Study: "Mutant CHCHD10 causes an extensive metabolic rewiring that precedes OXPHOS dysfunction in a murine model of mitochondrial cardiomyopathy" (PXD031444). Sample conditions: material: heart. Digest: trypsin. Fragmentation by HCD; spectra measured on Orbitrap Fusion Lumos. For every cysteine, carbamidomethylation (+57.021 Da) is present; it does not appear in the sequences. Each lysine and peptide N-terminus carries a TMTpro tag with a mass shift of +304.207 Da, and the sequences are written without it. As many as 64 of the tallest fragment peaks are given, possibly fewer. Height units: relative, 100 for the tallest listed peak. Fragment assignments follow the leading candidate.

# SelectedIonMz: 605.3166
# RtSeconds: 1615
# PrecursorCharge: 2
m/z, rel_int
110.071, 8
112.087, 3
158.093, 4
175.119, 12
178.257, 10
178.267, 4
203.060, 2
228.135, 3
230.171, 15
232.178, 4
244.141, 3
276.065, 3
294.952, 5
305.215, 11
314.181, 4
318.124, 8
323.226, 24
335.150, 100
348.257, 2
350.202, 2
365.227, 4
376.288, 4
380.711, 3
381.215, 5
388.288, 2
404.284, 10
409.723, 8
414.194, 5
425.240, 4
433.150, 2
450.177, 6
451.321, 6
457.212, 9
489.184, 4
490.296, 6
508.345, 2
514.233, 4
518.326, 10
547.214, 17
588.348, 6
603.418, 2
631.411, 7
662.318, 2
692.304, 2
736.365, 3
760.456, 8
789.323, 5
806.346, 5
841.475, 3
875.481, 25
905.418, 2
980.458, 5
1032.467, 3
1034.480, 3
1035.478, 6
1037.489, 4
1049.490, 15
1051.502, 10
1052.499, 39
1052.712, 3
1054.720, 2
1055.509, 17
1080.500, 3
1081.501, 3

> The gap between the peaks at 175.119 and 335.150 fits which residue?
A gap of 160.031 fits cysteine (C) with carbamidomethylation, residue mass 160.031.

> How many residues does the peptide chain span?
7 residues in total.

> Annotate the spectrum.
335.150 (y2); 875.481 (b5); 175.119 (y1); 305.215 (tag ion); 404.284 (b1); 518.326 (b2); 318.124 (y2-NH3); 760.456 (b4); 631.411 (b3); 450.177 (y3); 806.346 (y6); 789.323 (y6-NH3); 158.093 (y1-NH3); 376.288 (a1); 276.065 (DC internal); 112.087 (imm. R-NH3); 228.135 (NL internal); 433.150 (y3-NH3); 603.418 (a3); 692.304 (y5)

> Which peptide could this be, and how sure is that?
VNLEDCR
Posterior probability: 99%
Also possible: none found